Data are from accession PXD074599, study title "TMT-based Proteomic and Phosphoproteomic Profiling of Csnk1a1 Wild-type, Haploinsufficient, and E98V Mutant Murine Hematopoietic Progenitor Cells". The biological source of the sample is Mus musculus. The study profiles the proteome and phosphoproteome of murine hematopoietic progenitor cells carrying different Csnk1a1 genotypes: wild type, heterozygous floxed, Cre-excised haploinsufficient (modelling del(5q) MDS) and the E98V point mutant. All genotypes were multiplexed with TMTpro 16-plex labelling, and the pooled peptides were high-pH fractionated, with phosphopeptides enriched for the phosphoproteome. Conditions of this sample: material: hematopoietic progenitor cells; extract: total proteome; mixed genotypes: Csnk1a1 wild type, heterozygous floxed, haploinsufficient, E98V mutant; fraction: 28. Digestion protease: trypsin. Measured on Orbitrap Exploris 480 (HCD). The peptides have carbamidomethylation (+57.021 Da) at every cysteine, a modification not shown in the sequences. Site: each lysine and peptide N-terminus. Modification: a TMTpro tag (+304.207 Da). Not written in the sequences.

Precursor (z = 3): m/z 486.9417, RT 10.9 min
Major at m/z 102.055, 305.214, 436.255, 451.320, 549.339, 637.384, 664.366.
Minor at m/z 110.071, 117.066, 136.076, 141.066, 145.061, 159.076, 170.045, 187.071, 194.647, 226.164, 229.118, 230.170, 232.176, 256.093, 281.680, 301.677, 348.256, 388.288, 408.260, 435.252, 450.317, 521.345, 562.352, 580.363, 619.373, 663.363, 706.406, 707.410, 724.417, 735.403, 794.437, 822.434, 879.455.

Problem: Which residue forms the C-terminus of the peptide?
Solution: K = lysine.

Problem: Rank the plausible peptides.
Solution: MLDASGEK (99%)

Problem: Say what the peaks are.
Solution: 102.055 imm E, 117.066 int SG-CO, 141.066 int AS-H2O, 145.061 int SG, 159.076 int AS, 187.071 int DA, 226.164 y1++, 229.118 int LD, 281.680 y2-H2O++, 305.214 cleaved tag, 408.260 a1+, 436.255 b1+, 451.320 y1+, 521.345 a2+, 549.339 b2+, 562.352 y2-H2O+, 580.363 y2+, 619.373 y3-H2O+, 637.384 y3+, 664.366 b3+, 706.406 y4-H2O+, 707.410 a4+, 724.417 y4+, 735.403 b4+, 794.437 a5+, 822.434 b5+, 879.455 b6+

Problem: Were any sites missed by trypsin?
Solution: No, none.

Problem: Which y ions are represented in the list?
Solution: y1, y2, y3 and y4.

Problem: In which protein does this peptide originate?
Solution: DNA-binding protein Ikaros (Ikzf1, Q03267), residues 84 to 91.